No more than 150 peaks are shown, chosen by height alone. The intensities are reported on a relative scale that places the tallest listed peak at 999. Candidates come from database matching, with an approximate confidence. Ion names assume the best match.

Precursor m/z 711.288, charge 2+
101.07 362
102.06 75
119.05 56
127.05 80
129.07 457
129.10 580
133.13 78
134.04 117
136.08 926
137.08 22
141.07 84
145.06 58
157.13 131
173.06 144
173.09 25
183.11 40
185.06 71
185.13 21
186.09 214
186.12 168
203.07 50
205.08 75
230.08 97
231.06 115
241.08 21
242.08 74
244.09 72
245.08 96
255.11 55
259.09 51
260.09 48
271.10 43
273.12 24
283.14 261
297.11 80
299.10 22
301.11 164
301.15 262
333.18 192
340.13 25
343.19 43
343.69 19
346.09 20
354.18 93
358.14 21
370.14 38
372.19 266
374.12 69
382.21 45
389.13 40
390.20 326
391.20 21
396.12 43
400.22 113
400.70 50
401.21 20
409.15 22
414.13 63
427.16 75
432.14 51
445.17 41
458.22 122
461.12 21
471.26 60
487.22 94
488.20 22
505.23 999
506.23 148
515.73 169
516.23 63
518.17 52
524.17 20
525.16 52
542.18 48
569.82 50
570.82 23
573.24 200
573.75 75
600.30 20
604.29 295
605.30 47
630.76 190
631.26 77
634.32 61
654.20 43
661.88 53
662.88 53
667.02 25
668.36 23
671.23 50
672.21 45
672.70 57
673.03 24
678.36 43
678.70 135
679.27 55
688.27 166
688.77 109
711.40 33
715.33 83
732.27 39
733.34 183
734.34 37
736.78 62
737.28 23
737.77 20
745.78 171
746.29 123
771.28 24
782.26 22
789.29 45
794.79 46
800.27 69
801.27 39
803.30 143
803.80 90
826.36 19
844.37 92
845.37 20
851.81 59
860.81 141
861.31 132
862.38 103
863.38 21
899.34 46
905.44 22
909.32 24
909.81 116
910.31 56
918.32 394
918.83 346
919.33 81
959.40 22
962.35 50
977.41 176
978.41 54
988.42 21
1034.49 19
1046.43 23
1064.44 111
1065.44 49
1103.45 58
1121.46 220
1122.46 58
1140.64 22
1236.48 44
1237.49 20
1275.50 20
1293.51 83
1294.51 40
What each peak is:
mz,ion
134.04,y_1 +D
205.08,y_2 +A
333.18,y_3 +K
390.20,y_4 +G
505.23,y_5 +D
604.29,y_6 +V
733.34,y_7 +E
862.38,y_8 +E
977.41,y_9 +D
1064.44,y_10 +S
1121.46,y_11 +G
1236.48,y_12 +D
1293.51,y_13 +G
129.07,b_2 +GA
186.09,b_3 +G
301.11,b_4 +D
358.14,b_5 +G
445.17,b_6 +S
372.19,y_4-18
487.22,y_5-18
488.20,y_5-17
715.33,y_7-18
844.37,y_8-18
959.40,y_9-18
1046.43,y_10-18
1103.45,y_11-18
1275.50,y_13-18
340.13,b_5-18
427.16,b_6-18
542.18,b_7-18
671.23,b_8-18
800.27,b_9-18
899.34,b_10-18
101.07,a_2
273.12,a_4
127.05,internal-GS-18
145.06,internal-GS
173.06,internal-GD
185.06,internal-SD-18
186.12,internal-GK
203.07,internal-SD
230.08,internal-GDG
241.08,internal-EE-18
242.08,internal-DGS-18
244.09,internal-AGD
245.08,internal-DE
259.09,internal-EE
260.09,internal-DGS
301.15,internal-DGK
374.12,internal-DEE
389.13,internal-GSDE
400.22,internal-VDGK
102.06,imm E
391.20,y_4 M+1
506.23,y_5 M+1
605.30,y_6 M+1
734.34,y_7 M+1
801.27,b_9-18 M+1
845.37,y_8-18 M+1
863.38,y_8 M+1
978.41,y_9 M+1
1065.44,y_10 M+1
1122.46,y_11 M+1
1237.49,y_12 M+1
1294.51,y_13 M+1
Assignment: GAGDGSDEEVDGKAD
Chance of being right: 99%
Other possibilities: none found
Modified residues: none | Theoretical neutral mass: 1420.5590 Da | From protein: Myosin-9 (MYH9, P35579) | Protein positions: 1938-1952 | Precursor neutral mass: 1420.561 Da

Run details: organism=Homo sapiens. Sample conditions: material: T lymphocyte nuclei; extract: TiO2 phosphopeptide enrichment; silac mix: resting vs IL-2 stimulated 5 min. Fragmentation type: HCD.